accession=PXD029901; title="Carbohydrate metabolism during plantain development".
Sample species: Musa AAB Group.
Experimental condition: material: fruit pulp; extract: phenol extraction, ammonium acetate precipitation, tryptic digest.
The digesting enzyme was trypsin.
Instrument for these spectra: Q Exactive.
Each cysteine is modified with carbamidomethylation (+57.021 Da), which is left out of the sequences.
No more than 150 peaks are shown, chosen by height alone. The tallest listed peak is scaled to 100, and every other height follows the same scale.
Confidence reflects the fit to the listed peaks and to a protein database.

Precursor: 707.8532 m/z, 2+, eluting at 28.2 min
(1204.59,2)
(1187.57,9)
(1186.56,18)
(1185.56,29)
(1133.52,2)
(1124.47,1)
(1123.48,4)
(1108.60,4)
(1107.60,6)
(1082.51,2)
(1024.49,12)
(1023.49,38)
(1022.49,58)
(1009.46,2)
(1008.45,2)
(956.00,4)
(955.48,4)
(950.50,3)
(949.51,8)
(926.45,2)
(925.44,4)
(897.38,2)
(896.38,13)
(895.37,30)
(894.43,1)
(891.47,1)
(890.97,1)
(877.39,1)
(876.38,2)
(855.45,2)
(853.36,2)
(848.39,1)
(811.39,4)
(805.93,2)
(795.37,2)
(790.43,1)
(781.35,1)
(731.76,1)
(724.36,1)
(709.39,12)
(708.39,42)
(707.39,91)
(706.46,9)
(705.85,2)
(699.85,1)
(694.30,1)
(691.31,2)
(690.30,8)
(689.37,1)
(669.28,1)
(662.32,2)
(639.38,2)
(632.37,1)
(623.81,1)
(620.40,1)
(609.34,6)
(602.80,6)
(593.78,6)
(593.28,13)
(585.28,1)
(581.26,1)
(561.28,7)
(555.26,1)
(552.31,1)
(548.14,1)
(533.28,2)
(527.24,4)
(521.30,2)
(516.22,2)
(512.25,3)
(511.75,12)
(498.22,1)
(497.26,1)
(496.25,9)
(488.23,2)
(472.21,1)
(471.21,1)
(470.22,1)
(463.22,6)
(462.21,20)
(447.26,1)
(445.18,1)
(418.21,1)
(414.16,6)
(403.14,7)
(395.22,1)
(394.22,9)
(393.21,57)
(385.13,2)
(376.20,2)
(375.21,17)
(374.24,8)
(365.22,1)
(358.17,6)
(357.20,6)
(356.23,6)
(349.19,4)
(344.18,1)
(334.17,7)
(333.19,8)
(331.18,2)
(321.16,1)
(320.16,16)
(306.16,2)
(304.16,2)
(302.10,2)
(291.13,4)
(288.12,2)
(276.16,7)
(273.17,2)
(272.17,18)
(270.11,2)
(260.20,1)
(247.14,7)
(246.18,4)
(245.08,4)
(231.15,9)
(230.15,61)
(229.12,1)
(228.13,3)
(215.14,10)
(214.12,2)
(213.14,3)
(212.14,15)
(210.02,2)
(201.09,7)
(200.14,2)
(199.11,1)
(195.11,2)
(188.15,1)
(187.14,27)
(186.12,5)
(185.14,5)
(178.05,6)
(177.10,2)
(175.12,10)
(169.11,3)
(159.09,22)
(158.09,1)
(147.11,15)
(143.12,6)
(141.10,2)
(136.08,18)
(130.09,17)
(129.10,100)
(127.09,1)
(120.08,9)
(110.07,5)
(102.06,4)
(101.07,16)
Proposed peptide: TKYPNSDIYWK, probability 0.99
Mods: none; Formula: C67H95N15O19; Error: -0.7 ppm; Bond coverage: 9 of 10
Peaks accounted for:
m/z 129.10: y1-H2O
m/z 230.15: b2
m/z 1022.49: y8
m/z 393.21: b3
m/z 1023.49: y8 isotope
m/z 1185.56: y9
m/z 1186.56: y9 isotope
m/z 136.08: Y immonium
m/z 375.21: b3-H2O
m/z 147.11: y1
m/z 593.28: y9^2+
m/z 1024.49: y8 2nd isotope
m/z 511.75: y8^2+
m/z 394.22: b3 isotope
m/z 496.25: y3
m/z 231.15: b2 isotope
m/z 1187.57: y9 2nd isotope
m/z 333.19: y2
m/z 609.34: y4
m/z 593.78: y9^2+ isotope
m/z 414.16: int PNSD
m/z 925.44: y7
m/z 527.24: int PNSDI
m/z 811.39: y6
m/z 512.25: y8^2+ isotope
m/z 1082.51: b9
m/z 497.26: y3 isotope
m/z 724.36: y5
m/z 365.22: a3
m/z 395.22: b3 2nd isotope